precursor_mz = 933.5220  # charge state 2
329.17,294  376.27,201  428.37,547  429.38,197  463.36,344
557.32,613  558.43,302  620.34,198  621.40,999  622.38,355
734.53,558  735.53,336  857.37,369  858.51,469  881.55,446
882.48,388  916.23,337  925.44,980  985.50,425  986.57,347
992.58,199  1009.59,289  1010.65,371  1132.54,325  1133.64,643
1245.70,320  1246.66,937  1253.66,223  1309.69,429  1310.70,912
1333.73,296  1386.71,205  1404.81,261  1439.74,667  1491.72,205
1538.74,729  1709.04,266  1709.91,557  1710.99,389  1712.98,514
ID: (+229.16)-VVEGNEQFISASK(+229.16)
Certainty: high
Modified residues: a TMT 6/10/11-plex tag on the N-terminus and a TMT 6/10/11-plex tag on K13; Formula: C77[13C]8H138N18[15N]2O26; Monoisotopic mass: 1865.0300 Da; Cleavages seen: 9 of 12; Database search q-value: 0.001; Protein match: Serine protease 1 (PRSS1, P00760); Location: 80-92; Organism: Bos taurus; Peptide ends: one end was not made by the enzyme; Stretches of unproven order: G4-E6, S10-A11
Interpreted peaks:
- 376.27: y1 +K(+229.16)
- 463.36: y2 +S
- 621.40: y4 +SA
- 734.53: y5 +I
- 881.55: y6 +F
- 1009.59: y7 +Q
- 1309.69: y10 +GNE
- 329.17: b1 +(+229.16)-V
- 428.37: b2 +V
- 557.32: b3 +E
- 857.37: b6 +GNE
- 985.50: b7 +Q
- 1132.54: b8 +F
- 1245.70: b9 +I
- 992.58: y7-NH3
- 1386.71: b11-NH3
- 429.38: b2 M+1
- 558.43: b3 M+1
- 622.38: y4 M+1
- 735.53: y5 M+1

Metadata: The biological material was derived from Homo sapiens. Peptides were produced with trypsin as the protease. Fragmentation by CID; spectra measured on Orbitrap Fusion Lumos. Fragment m/z values are accurate only to about 0.5.